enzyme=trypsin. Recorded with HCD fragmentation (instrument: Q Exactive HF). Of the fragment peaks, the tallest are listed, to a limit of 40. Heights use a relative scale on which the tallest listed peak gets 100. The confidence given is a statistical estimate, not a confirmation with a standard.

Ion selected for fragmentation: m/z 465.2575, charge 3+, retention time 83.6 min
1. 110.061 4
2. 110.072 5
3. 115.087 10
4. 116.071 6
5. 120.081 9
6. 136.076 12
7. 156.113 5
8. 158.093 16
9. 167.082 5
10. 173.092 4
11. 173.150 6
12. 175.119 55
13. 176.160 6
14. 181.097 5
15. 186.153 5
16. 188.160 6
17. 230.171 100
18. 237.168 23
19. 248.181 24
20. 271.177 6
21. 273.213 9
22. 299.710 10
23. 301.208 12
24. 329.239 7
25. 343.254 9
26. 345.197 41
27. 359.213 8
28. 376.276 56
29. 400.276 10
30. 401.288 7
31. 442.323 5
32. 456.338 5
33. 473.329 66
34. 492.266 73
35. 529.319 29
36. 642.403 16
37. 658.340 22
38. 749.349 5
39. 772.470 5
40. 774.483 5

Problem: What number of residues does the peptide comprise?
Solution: It contains 8 residues.

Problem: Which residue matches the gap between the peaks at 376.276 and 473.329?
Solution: Here the gap is 97.053, a match for proline (P) with its residue mass of 97.053.

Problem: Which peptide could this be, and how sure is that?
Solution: (+229.16)-DFPC(+57.02)ATPK(+229.16)
Probability correct: 0.99

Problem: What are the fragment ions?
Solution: 376.276 (y1) | 473.329 (y2) | 237.168 (y2(2+)) | 345.197 (b1) | 492.266 (b2) | 749.349 (b4) | 120.081 (Imm-F) | 230.171 (whole tag)

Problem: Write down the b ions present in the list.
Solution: b1, b2 and b4.

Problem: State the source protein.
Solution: sulfate adenylyltransferase (EMIHUDRAFT_415495, R1DAZ7), residues 188 to 195.

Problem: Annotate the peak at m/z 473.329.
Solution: The ion y2 accounts for m/z 473.329: the last 2 residues (PK), charge 1+.